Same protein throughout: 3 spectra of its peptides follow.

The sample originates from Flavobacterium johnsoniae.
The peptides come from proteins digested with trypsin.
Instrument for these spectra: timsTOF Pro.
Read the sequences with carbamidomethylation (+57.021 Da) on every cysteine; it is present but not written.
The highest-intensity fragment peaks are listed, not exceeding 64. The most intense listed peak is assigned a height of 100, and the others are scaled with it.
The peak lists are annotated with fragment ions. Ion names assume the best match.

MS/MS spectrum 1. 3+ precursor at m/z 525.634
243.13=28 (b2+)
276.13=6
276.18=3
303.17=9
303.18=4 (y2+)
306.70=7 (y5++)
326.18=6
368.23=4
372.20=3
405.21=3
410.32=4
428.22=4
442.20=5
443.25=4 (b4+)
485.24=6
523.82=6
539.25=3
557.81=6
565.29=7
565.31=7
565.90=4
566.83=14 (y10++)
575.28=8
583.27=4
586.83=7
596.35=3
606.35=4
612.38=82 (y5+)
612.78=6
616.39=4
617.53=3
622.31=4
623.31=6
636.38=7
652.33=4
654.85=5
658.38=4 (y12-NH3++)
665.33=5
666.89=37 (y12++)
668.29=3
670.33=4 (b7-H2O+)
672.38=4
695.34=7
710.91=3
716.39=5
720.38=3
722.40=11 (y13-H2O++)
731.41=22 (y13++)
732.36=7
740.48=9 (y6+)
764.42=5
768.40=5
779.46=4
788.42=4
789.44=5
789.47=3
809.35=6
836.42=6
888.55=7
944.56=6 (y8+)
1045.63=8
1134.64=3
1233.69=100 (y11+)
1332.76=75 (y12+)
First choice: IQ[+0.9840]VTSTGFKPIVQR (prob. 0.99)

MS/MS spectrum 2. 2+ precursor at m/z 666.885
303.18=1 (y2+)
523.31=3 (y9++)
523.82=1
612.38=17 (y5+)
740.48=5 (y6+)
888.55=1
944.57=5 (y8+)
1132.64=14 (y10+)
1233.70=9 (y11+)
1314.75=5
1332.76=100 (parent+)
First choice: VTSTGFKPIVQR (prob. 0.99)

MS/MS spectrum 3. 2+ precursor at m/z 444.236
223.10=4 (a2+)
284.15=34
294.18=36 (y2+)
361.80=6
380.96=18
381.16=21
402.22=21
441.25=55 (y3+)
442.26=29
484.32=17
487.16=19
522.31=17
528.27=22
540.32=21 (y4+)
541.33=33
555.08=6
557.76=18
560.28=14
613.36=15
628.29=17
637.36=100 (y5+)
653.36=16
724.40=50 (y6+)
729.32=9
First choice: YSPVFFK (prob. 0.99)

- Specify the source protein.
  TonB-dependent receptor, plug (Fjoh_0928, A5FLE9).

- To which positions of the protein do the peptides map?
  IQVTSTGFKPIVQR (66-79), VTSTGFKPIVQR (68-79), YSPVFFK (125-131).

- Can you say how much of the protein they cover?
  21 of 750 residues, which is 3%.